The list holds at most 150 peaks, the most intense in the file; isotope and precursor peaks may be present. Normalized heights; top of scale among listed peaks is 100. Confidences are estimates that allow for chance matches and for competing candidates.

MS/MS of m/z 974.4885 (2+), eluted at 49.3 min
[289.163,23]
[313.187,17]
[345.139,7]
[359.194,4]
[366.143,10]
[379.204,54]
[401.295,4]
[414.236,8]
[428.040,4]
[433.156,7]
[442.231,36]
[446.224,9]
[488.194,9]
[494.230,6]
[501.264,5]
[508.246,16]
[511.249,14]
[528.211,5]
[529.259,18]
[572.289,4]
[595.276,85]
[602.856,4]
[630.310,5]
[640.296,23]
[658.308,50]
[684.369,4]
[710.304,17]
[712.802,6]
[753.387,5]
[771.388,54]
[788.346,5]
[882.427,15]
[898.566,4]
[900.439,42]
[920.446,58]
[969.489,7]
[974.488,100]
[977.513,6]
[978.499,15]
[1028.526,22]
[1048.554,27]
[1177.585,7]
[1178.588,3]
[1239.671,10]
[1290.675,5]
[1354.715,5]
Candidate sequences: {"IAQESEIEKPIDSETKM": 0.99}
Mods: none | Elemental formula: C82H138N20O32S | Monoisotopic mass: 1946.9507 Da | Precursor error: +6.0 ppm | Explained intensity: 83% | Cleavages seen: 12 of 16 | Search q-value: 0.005 | Protein match: Amino acid transporter (Cadr_000004080, A0A5N4ECJ4) | Protein's organism: Camelus dromedarius
Assignments:
b3	313.187
int(ETK)	359.194
y3	379.204
a4	414.236
int(DSET)	433.156
b4	442.231
int(SETK)	446.224
y4	508.246
b5-H2O	511.249
b5	529.259
y5	595.276
a6	630.310
b6-H2O	640.296
b6	658.308
y6	710.304
b7-H2O	753.387
b7	771.388
y15++	882.427
b8	900.439
y8	920.446
p++	974.488
b9	1028.526
y9	1048.554
y10	1177.585
y10 13C	1178.588
y11	1290.675

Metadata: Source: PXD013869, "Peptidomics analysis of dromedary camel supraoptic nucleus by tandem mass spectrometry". The specimen is from Camelus dromedarius. Sample details: run type: fraction series; material: supraoptic nucleus; setting: winter; extract: aqueous 2,5-dihydroxybenzoic acid extract, C18 HPLC fraction. Protease: none. Mass spectrometer: impact HD.